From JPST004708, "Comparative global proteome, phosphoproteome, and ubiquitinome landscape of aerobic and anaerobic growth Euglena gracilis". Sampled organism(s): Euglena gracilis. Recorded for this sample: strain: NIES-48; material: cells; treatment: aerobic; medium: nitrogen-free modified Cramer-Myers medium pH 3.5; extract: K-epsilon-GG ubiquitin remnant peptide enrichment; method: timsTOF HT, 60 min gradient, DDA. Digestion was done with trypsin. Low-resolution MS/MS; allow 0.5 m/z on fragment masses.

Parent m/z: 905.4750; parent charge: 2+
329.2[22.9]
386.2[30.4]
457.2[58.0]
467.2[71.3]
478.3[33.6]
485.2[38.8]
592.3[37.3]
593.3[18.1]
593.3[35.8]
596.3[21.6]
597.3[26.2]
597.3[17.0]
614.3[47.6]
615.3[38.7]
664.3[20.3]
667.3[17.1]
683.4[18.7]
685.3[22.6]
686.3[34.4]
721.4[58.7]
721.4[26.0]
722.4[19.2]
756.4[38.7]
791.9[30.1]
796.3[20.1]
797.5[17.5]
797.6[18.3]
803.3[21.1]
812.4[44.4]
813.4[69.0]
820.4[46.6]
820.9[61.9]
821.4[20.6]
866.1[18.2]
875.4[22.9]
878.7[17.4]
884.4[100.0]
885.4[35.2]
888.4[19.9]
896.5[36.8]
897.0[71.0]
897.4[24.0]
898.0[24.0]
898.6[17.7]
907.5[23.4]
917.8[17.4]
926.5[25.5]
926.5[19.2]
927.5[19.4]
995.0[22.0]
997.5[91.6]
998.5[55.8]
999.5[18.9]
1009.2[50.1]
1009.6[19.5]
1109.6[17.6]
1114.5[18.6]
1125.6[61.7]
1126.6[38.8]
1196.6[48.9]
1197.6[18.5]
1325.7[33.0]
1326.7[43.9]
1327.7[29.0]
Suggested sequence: AVGTGVEAQLYENLFAK
Estimated confidence: 99%
Competing matches: none found
Elemental formula: C82H128N20O26
Monoisotopic mass: 1808.9309 Da
Protein: malate synthase (MS-ICL, Q8LPA6)
Ions assigned: {"y_4": 478.3, "y_5": 592.3, "y_6": 721.4, "y_7": 884.4, "y_8": 997.5, "y_9": 1125.6, "y_10": 1196.6, "y_11": 1325.7, "y_14^2+": 791.9, "y_15^2+": 820.9, "b_4": 329.2, "b_5": 386.2, "b_6": 485.2, "b_7": 614.3, "b_8": 685.3, "b_9": 813.4, "b_10": 926.5, "b_6-H2O": 467.2, "b_7-H2O": 596.3, "b_7-NH3": 597.3, "b_8-H2O": 667.3, "b_9-NH3": 796.3, "a_6": 457.2, "parent-H2O^2+": 896.5, "y_5 isotope": 593.3, "y_7 isotope": 885.4, "y_8 isotope": 998.5, "y_9 isotope": 1126.6, "y_10 isotope": 1197.6}